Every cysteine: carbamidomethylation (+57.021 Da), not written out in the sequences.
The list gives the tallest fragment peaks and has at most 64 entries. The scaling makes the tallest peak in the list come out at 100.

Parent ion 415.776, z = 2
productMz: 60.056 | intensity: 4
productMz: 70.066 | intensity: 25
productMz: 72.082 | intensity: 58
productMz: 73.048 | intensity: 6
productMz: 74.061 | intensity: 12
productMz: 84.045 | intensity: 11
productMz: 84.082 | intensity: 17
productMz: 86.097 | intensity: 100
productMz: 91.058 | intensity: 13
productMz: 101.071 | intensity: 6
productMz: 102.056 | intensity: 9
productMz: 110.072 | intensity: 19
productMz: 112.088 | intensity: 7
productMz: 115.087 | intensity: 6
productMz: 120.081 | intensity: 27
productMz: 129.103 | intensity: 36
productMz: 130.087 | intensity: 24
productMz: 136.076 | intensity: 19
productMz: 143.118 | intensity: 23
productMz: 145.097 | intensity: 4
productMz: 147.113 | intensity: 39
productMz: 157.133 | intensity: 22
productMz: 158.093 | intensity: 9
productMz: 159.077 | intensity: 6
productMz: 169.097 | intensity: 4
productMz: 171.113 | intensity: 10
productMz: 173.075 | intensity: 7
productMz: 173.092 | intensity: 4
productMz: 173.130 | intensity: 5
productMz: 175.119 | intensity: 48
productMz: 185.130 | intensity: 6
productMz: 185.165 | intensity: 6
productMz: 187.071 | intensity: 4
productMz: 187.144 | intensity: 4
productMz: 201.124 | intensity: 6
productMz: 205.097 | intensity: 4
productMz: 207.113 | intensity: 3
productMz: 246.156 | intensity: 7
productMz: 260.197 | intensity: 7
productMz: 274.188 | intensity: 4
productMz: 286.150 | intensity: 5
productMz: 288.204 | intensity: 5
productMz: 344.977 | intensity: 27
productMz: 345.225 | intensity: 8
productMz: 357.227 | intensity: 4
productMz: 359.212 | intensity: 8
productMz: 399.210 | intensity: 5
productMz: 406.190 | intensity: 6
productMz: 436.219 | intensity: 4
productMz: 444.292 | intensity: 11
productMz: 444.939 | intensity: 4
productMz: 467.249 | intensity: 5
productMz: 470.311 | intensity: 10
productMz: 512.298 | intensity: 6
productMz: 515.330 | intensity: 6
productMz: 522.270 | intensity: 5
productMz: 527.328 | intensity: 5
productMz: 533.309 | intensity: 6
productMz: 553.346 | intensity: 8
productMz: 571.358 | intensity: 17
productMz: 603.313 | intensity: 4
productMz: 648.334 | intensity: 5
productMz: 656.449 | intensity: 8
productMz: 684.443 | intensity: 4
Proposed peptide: RSLITLK, 0.98
Modifications: none | Calculated monoisotopic mass: 829.5385 Da | Explained intensity: 36% | Bonds covered: 4 of 6 | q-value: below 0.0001 | Protein: Trehalase (FRAAL4527, Q0RH64) | Residues: 223-229 | Organism: Frankia alni | Measured neutral mass: 829.537 Da
Interpreted peaks: 74.06 is imm. T, 84.08 is imm. K-NH3, 86.10 is imm. L/I, 112.09 is imm. R-NH3, 129.10 is y1-H2O, 130.09 is y1-NH3, 147.11 is y1, 260.20 is y2, 357.23 is b3, 470.31 is b4, 553.35 is b5-H2O, 571.36 is b5, 656.45 is a6, 684.44 is b6

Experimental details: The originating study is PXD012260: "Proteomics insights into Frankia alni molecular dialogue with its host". Sample from Frankia alni ACN14a. Sample conditions: strain: ACN14a. Enzyme: trypsin. What were the spectra measured on? Q Exactive.